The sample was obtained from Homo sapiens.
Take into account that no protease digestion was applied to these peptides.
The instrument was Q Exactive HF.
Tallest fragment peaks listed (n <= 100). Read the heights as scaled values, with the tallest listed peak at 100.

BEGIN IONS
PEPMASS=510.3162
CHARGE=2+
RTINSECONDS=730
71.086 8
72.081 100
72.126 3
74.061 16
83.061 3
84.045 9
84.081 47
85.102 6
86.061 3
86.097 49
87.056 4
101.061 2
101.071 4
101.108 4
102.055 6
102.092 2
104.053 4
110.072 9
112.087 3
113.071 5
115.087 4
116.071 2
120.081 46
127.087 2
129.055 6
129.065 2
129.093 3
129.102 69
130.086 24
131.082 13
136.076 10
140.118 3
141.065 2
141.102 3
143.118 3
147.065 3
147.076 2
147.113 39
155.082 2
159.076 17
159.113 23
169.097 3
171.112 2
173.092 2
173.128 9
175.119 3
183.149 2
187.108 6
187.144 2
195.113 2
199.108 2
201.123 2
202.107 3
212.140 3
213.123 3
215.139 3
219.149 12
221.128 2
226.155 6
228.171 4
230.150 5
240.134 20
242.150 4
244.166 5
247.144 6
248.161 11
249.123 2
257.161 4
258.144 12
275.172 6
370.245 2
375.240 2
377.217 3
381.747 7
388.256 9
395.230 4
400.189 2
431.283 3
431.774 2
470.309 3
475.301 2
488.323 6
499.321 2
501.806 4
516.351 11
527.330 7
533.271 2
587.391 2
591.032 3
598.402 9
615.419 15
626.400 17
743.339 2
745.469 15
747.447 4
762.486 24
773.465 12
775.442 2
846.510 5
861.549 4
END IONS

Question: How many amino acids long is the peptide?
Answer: 9 amino acid residues.

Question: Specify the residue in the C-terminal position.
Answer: Lysine, symbol K.

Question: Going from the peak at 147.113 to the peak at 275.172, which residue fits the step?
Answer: Peak-to-peak difference 128.059; matches glutamine (Q), residue mass 128.059.

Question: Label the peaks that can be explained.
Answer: y1 +K at 147.113, y2 +Q at 275.172, y3 +L at 388.256, y4 +K at 516.351, y5 +V at 615.419, y6 +F at 762.486, y6(2+) at 381.747, y7 +V at 861.549, y7(2+) at 431.283, b2 +AS at 159.076, b3 +V at 258.144, y1-18 at 129.102, y1-17 at 130.086, y2-18 at 257.161, y3-18 at 370.245, y4-17 at 499.321, b2-18 at 141.065, b3-18 at 240.134, a2 at 131.082, a3 at 230.150, precursor-17(2+) at 501.806, SV-28 internal at 159.113, SV-18 internal at 169.097, SV internal at 187.108, VF-28 internal at 219.149, VK internal at 228.171, LQ internal at 242.150, VF internal at 247.144, FVK internal at 375.240, FVKL internal at 488.323, imm V at 72.081, imm Q-17 at 84.045, imm K-17 at 84.081, imm L/I at 86.097, imm Q at 101.071, imm K at 101.108, imm F at 120.081

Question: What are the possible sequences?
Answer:
* ASVFVKLQK (secure)

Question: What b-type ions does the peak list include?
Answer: b2 and b3.

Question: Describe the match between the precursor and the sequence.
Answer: The error is +0.3 ppm relative to the theoretical m/z of 510.3160.

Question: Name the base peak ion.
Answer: The ion observed at m/z 72.081 is imm V. It represents the immonium ion of valine.

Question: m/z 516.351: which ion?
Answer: m/z 516.351 is assigned as y4, that is, the last 4 residues (KLQK), charge 1+.